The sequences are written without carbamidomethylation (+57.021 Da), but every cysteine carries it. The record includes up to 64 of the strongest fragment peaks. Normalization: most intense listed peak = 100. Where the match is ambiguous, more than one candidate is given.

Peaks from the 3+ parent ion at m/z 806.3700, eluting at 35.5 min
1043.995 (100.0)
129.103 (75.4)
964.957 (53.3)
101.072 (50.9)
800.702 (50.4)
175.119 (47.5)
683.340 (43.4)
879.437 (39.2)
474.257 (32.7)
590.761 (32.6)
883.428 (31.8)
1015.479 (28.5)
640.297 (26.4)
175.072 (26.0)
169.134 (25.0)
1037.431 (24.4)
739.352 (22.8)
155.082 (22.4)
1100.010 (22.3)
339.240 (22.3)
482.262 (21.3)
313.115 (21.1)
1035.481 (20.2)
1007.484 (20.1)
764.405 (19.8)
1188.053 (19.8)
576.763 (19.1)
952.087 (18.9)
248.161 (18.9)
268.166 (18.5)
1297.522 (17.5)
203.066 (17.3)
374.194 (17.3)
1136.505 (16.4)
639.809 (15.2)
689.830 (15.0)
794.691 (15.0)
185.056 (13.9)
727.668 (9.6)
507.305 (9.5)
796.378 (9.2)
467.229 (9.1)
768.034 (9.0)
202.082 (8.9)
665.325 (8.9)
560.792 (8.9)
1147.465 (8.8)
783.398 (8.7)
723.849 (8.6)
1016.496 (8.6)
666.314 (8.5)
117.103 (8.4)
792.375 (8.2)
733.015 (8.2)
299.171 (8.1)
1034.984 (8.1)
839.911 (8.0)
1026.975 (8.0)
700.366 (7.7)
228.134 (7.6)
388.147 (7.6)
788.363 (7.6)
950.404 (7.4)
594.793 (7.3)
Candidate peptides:
  DSQGTYSSRDAELQDQEFGKR (99%)
Mods: none
Formula: C99H153N31O40
Calculated monoisotopic mass: 2416.0891 Da
Bonds covered: 13 of 20
From protein: 182 kDa tankyrase-1-binding protein (TNKS1BP1, Q9C0C2)
Protein positions: 850-870
Taxon: Homo sapiens
Order taken from the database: S8-E12, Q16-E17, F18-K20
Ion assignments: y1 +R at 175.12 | y4 +FGK at 507.31 | y6 +QE at 764.41 | y7 +D at 879.44 | y8 +Q at 1007.48 | y9(2+) +L at 560.79 | y14(2+) at 839.91 | y15(2+) +S at 883.43 | y16(2+) +Y at 964.96 | y17(2+) +T at 1015.48 | y18(2+) +G at 1044.00 | y20(3+) +SQ at 768.03 | b2 +DS at 203.07 | b4 +QG at 388.15 | b12 at 1297.52 | y6-NH3(2+) at 374.19 | y18-H2O(2+) at 1034.98 | y18-NH3(2+) at 1035.48 | b2-H2O at 185.06 | b3-H2O at 313.12 | a2 at 175.07 | parent-NH3(3+) at 800.70 | Imm-Q at 101.07

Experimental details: Organism(s): Homo sapiens. Sample details: strain: K562; material: cytoplasmic fraction; extract: total protein; method: nanoLC-MS/MS Q Exactive Plus, data-dependent. Digested with trypsin. Method used for fragmentation: HCD.